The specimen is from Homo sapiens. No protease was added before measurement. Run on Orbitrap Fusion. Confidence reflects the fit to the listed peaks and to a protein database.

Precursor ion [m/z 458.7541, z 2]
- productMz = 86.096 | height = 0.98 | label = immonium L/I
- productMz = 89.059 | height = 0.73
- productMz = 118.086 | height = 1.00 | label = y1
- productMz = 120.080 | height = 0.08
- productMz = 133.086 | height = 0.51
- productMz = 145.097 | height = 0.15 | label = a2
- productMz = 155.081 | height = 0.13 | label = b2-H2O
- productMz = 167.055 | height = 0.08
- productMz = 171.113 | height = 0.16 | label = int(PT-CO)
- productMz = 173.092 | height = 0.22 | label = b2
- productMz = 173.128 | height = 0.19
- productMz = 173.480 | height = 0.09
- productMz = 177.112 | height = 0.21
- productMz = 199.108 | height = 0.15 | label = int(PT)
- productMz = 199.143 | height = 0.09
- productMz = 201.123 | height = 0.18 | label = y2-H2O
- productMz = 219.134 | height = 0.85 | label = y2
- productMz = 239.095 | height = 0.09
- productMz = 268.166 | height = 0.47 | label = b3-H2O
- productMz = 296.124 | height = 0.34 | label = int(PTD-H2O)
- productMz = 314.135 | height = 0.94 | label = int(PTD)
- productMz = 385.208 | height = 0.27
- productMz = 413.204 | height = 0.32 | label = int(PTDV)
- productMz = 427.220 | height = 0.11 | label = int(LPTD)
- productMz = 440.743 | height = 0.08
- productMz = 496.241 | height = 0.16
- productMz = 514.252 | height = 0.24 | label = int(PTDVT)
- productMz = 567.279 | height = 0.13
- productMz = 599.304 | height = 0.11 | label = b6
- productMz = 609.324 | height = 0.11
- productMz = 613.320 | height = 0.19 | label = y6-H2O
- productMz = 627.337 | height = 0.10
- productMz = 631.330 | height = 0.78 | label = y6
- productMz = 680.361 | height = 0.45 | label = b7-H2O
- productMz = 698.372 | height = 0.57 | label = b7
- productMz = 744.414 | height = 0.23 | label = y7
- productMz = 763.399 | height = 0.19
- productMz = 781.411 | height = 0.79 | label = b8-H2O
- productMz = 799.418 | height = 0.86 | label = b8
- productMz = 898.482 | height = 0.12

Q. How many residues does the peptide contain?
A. The peptide is 9 residues long.

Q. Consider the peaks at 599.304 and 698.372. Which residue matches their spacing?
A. With a residue mass of 99.068, valine (V) matches the gap of 99.068.

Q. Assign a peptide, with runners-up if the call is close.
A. ATLPTDVTV - confident

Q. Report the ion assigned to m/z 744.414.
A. The signal at m/z 744.414 is annotated y7: the last 7 residues (LPTDVTV), charge 1+.

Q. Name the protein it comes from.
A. Centromere protein O (CENPO, Q9BU64), residues 244 to 252.

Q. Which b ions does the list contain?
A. b2, b6, b7 and b8.

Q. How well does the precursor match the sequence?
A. The error is +2.5 ppm, given a calculated m/z of 458.7529.